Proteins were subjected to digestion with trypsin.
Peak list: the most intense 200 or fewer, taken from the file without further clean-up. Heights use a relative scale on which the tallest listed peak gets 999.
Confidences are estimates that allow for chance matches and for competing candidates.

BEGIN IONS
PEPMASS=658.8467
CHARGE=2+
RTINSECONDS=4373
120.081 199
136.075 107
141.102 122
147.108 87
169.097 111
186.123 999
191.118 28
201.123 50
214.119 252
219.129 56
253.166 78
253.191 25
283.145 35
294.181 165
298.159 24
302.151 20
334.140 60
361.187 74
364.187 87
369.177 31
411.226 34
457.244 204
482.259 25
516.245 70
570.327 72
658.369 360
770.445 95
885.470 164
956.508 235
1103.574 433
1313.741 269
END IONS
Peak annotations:
* 294.181 = y2 +FK
* 457.244 = y3 +Y
* 570.327 = y4 +L
* 770.445 = y6 +LS
* 885.470 = y7 +D
* 956.508 = y8 +A
* 1103.574 = y9 +F
* 214.119 = b2 +NV
* 361.187 = b3 +F
* 186.123 = a2
* 201.123 = int LS
* 334.140 = int FAD
* 364.187 = int SLY
* 120.081 = imm(F)
* 136.075 = imm(Y)
Proposed peptide: NVFADLSLYFK
Probability correct: 0.99
Calculated mass: 1315.6812 Da
Observed mass: 1315.679 Da